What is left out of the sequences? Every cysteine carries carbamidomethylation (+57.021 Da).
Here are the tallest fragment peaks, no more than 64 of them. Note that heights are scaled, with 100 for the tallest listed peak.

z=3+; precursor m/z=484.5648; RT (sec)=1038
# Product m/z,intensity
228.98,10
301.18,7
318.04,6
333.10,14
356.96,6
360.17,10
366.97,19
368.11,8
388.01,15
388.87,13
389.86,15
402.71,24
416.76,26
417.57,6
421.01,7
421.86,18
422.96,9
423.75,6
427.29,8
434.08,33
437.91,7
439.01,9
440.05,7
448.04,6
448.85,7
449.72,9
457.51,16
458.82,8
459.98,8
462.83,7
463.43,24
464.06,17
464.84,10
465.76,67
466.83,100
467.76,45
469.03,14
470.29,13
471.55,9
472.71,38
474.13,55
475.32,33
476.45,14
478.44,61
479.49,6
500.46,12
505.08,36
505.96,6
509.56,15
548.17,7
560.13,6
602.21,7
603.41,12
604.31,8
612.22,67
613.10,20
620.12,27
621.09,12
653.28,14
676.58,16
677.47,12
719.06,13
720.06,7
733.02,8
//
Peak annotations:
333.10 → y3
434.08 → y4
505.08 → y5
620.12 → y6
360.17 → y7^2
548.17 → y11^2
612.22 → y12^2
228.98 → b2
356.96 → b3
366.97 → b7^2
416.76 → b8^2
474.13 → b9^2
509.56 → b10^2
560.13 → b11^2
478.44 → precursor-H2O^3
505.96 → y5+i
621.09 → y6+i
Candidates:
- VEKN[Deamidated]GGM[Oxidation]VDATTGR | 0.90
PTMs: deamidation on N4 and oxidation on M7
Elemental formula: C57H98N18O24S
Matched intensity: 36%
Backbone bonds with an ion: 7 of 13
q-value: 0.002
Order not fixed by the main ion series: V1-E2, N4-M7, T12-R14

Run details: The protease used was trypsin. Dissociation method: CID. Low-resolution MS/MS; allow 0.5 m/z on fragment masses.